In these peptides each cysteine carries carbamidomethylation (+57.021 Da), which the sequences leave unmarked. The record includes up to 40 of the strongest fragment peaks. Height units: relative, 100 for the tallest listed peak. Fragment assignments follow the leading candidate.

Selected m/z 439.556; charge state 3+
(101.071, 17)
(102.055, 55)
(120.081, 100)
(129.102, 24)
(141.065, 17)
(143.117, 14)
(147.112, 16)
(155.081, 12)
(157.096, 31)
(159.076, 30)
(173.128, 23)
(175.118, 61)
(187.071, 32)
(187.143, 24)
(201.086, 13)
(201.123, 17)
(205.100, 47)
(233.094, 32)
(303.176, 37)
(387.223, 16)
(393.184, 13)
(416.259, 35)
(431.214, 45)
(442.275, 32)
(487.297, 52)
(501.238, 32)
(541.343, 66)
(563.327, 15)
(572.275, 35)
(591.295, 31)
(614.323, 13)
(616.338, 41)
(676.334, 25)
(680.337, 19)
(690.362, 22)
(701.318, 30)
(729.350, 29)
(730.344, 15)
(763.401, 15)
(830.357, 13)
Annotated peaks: 175.118 y1 | 303.176 y2 | 416.259 y3 | 487.297 y4 | 616.338 y5 | 501.238 b5 | 572.275 b6 | 701.318 b7 | 830.357 b8 | 101.071 imm Q | 102.055 imm E
Leading candidate: GRGTEAEEAIQR
Match confidence: 99%
Also possible: none close
Chemical formula: C52H89N19O21 | Intensity explained: 34% | Bond coverage: 7 of 11 | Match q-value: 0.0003 | Residues the ladder does not order: G1-E5

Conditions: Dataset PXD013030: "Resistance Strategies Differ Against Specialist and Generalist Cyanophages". The sample: organism: Synechococcus; treatment: cyanophage infection. Digestion was done with trypsin. For these measurements the instrument was Q Exactive and fragmentation was done by HCD.